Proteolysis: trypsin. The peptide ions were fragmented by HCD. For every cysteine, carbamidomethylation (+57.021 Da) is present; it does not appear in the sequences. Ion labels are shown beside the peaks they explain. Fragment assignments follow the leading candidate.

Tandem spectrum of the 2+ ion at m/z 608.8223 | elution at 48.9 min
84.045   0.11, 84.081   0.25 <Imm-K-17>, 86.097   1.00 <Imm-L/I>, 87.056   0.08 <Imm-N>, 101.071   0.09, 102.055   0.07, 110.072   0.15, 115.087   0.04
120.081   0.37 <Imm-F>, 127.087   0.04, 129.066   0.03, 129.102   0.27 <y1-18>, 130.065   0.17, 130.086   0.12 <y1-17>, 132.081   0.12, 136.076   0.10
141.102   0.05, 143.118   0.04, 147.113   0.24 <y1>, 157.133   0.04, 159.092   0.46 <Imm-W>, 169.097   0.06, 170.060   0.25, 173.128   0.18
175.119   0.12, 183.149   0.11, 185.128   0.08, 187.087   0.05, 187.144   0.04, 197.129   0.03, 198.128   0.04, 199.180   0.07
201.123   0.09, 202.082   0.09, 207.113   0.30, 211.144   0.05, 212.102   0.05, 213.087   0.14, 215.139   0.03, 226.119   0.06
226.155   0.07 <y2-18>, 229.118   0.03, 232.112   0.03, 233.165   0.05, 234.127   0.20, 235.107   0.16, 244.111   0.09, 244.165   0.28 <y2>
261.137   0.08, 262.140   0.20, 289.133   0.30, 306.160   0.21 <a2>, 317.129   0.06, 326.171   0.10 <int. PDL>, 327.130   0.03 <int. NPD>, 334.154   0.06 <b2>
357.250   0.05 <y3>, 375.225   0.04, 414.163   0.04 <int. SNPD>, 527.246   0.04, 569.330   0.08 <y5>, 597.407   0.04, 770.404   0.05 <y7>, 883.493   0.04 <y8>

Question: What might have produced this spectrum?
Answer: WFISNPDLPK
Posterior probability: 0.99

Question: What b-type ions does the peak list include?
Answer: b2.